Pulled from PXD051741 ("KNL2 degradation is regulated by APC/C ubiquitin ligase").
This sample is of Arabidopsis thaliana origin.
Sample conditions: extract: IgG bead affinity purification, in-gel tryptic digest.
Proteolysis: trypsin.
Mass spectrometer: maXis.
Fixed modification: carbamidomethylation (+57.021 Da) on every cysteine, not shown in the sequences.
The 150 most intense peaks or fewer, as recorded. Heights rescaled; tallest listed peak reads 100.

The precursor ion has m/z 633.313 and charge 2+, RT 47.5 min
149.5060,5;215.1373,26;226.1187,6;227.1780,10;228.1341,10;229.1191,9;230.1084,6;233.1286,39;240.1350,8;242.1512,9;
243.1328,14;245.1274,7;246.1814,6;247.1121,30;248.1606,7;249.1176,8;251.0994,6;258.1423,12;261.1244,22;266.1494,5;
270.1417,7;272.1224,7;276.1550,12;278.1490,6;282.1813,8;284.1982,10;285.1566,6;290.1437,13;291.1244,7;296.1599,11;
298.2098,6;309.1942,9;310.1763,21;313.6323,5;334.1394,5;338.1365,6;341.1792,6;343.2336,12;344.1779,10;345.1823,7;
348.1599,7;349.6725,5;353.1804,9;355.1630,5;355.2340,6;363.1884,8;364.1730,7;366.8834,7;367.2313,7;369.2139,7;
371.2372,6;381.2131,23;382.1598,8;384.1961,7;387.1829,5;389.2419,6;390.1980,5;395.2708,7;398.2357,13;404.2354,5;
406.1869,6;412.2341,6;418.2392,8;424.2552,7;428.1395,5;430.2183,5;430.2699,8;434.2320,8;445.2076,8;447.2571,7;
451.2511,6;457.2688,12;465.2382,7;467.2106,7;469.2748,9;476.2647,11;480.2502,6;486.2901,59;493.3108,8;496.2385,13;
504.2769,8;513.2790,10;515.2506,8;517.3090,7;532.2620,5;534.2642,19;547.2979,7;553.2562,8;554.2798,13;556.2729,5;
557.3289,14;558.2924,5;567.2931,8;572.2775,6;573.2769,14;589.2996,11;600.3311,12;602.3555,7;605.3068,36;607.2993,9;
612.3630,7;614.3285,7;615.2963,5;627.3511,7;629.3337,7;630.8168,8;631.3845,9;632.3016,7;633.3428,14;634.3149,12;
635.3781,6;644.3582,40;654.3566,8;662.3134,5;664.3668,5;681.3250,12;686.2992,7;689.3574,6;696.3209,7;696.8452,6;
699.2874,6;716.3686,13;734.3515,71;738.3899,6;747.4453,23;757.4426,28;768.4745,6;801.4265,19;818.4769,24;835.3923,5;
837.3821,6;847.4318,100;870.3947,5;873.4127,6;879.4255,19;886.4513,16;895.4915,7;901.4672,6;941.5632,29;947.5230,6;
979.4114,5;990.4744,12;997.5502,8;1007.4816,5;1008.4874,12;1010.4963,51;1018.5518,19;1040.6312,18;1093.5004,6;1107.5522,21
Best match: GTPYLEAMIDR (high, 99%)
Formula: C55H88N14O18S; Calculated mass: 1264.6122 Da; Share of listed intensity explained: 20%; Bonds covered: 7 of 10
What each peak is: a3 = 228.13; y2 = 290.14; internal LEAM = 445.21; y4 = 534.26; y9^2 = 554.28; y5 = 605.31; y6 = 734.35; y7 = 847.43; y8 = 1010.50; y9 = 1107.55